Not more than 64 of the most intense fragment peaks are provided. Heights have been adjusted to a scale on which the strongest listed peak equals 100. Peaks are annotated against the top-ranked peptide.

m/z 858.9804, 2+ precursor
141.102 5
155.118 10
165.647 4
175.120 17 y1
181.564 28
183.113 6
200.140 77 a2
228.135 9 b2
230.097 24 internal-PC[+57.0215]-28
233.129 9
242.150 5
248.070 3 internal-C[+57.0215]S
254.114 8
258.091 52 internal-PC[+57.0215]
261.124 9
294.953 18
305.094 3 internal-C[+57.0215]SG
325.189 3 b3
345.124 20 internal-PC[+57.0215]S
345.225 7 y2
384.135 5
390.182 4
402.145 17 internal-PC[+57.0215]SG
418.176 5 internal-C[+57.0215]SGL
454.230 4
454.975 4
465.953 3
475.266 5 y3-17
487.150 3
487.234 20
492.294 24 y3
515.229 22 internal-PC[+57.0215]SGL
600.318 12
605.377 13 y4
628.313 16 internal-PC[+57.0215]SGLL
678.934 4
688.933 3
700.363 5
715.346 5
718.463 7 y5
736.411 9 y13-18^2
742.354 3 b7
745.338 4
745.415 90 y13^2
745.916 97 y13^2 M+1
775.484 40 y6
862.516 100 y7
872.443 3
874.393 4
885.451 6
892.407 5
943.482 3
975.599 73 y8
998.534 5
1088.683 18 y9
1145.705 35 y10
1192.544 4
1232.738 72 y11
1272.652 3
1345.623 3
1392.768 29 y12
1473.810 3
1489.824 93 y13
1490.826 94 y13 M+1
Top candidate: NIPC[+57.0215]SGLLSGLIFK[+42.0106]R (prob. 0.99)
Mods: carbamidomethylation on C4 and acetylation on K14 | Elemental formula: C77H129N21O21S | Precursor error: +4.1 ppm | Share of listed intensity explained: 83% | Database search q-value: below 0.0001 | Protein: Long-chain-fatty-acid--CoA ligase 4 (FAA4, P47912) | Position in protein: 400-414 | Organism: Saccharomyces cerevisiae | Stretches of unproven order: N1-I2

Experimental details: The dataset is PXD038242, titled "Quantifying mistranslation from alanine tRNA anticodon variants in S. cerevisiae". The sample under study is from Saccharomyces cerevisiae. Conditions of this sample: material: cells; medium: medium lacking leucine and uracil. The proteins were cleaved with trypsin. MS2 spectra: HCD, acquired on Orbitrap Eclipse.